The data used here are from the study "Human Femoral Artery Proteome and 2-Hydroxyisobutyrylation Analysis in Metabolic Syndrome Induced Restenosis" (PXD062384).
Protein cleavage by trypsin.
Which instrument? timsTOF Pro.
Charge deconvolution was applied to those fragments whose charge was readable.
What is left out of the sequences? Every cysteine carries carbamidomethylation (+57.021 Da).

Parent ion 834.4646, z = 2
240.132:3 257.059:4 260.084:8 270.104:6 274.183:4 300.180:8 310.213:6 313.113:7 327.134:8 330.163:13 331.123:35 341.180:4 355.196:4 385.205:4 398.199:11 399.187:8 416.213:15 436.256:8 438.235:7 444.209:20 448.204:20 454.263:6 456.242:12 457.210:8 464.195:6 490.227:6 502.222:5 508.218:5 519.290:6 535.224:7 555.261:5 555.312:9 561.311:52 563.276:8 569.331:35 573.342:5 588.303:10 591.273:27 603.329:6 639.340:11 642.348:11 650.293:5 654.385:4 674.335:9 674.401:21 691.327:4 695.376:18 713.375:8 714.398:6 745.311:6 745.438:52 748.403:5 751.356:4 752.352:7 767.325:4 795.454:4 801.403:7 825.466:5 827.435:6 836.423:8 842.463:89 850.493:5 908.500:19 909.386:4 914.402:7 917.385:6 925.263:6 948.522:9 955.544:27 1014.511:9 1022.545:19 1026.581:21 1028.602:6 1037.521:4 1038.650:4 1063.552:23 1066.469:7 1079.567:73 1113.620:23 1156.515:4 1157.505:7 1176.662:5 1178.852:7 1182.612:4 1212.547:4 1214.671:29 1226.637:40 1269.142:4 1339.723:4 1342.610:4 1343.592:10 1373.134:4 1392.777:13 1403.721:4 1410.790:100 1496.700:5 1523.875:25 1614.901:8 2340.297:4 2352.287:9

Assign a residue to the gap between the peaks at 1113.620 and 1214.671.
Gap of 101.051 observed, consistent with residue mass 101.048 for threonine (T).

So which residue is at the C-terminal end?
Lysine (K).

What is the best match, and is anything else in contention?
GSLPVTSALPALLEN(+0.98)GK
Probability: 95%

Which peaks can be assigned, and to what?
1410.790 y14, 842.463 y8, 569.331 internal PVTSAL, 1214.671 y12, 955.544 y9, 1523.875 y15, 1113.620 y11, 1026.581 y10, 448.204 y4, 695.376 b8-H2O, 1392.777 y14-H2O, 642.348 b7, 639.340 internal PALLEN(+0.98), 555.312 b6, 713.375 b8, 436.256 b5-H2O, 454.263 b5, 310.213 internal LPV, 825.466 precursor-H2O^2, 355.196 b4, 240.132 b3-H2O

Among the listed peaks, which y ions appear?
y4, y8, y9, y10, y11, y12, y14 and y15.

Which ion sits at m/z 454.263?
The peak at m/z 454.263 comes from b5, that is, the first 5 residues (GSLPV), charge 1+.

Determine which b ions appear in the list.
b4, b5, b6, b7 and b8.